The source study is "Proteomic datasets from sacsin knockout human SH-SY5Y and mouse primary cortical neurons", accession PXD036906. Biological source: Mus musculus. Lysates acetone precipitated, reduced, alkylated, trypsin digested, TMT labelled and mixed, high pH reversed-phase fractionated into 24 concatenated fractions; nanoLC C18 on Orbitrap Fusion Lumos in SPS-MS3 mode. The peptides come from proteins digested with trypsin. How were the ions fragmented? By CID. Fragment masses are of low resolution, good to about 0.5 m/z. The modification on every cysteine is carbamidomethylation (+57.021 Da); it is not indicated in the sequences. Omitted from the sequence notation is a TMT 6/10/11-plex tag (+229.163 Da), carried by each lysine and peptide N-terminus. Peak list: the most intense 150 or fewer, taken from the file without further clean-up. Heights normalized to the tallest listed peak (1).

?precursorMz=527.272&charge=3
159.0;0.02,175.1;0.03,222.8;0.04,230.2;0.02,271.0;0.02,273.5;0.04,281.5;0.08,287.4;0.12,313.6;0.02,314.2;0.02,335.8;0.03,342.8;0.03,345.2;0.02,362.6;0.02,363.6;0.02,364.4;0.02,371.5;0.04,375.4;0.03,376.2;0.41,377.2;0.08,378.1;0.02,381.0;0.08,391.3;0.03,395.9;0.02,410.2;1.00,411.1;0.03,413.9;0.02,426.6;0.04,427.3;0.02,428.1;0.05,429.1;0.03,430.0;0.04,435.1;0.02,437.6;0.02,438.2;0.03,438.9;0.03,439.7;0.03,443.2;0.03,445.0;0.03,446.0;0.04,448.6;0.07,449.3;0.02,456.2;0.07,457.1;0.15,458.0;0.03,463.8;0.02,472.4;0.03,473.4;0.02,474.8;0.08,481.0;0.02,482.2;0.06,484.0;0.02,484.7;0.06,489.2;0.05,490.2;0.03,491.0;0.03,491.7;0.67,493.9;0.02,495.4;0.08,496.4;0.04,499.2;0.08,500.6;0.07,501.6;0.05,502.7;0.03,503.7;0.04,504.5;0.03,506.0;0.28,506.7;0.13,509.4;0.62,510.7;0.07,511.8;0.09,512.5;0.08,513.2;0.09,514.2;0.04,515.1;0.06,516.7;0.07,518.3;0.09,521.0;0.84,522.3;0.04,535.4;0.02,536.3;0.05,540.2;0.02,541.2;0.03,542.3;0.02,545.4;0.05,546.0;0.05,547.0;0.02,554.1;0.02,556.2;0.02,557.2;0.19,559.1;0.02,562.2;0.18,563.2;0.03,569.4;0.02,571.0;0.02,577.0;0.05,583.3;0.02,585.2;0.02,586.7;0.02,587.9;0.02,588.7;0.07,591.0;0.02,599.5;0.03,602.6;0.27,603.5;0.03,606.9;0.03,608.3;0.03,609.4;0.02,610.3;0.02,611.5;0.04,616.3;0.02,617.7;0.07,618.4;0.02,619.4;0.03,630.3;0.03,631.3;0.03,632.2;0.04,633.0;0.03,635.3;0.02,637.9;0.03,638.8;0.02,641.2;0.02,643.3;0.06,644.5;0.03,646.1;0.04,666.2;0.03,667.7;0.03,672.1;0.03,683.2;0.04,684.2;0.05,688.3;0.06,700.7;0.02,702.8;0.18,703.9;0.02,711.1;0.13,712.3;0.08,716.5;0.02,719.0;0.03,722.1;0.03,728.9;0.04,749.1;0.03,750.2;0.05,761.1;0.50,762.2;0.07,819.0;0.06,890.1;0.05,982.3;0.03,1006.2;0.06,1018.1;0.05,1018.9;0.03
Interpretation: ELCEPCWK (very strong, 98%)
Elemental formula: C64[13C]8H112N14[15N]2O19S2
Theoretical neutral mass: 1578.7940 Da
Matched intensity: 36%
Backbone bonds with an ion: 4 of 7
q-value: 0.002
Protein: Tuberin (Tsc2, Q61037)
Location: 251-258
Measured neutral mass: 1578.794 Da
Explained peaks: 159.0 W immonium, 376.2 y1, 377.2 y1 isotope, 410.2 y4++, 474.8 y5++, 509.4 b6++, 521.0 parent-H2O+++, 562.2 y2, 563.2 y2 isotope, 632.2 b3, 761.1 b4, 762.2 b4 isotope